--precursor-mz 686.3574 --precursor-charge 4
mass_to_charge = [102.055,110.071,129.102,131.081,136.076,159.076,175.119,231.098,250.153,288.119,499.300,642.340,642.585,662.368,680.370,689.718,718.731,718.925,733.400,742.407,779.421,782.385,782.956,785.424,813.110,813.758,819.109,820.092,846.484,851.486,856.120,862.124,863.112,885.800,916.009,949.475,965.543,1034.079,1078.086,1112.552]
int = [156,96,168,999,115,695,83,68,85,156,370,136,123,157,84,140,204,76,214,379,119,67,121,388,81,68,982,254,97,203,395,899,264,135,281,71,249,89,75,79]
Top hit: SAETEASHVEHQIRLHALAYPQVR
Probability: 85%
Runners-up: SAETEASHVEHQLRLHALAYPQVR - 15%
The sequence fits with Ile and with Leu.
Modifications: none; Chemical formula: C119H188N38O37; Monoisotopic mass: 2741.3998 Da; Precursor mass error: +0.3 ppm; Share of listed intensity explained: 79%; Bonds covered: 17 of 23; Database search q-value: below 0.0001; Protein match: DNA mismatch repair protein MutL (mutL, B2ULE2); Residues: 163-186
Fragment assignments (top candidate):
102.06 → immonium E
110.07 → immonium H
131.08 → a2
136.08 → immonium Y
159.08 → b2
175.12 → y1
231.10 → int ET
250.15 → y4++
288.12 → b3
499.30 → y4
662.37 → y5
689.72 → y17+++
718.73 → y18+++
718.93 → y12++
733.40 → y6
742.41 → y19+++
782.96 → y13++
785.42 → y20+++
819.11 → y21+++
846.48 → y7
851.49 → y14++
862.12 → y22+++
885.80 → y23+++
916.01 → y15++
965.54 → y16++
1034.08 → y17++

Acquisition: The biological material was derived from Akkermansia muciniphila ATCC BAA-835. Experimental condition: strain: MucT (ATCC BAA-835); material: cells; medium: basal medium; treatment: vehicle control; time: 12 h. Digestion was done with trypsin. The fragmentation method was HCD, and the measurements were made on Orbitrap Exploris 480.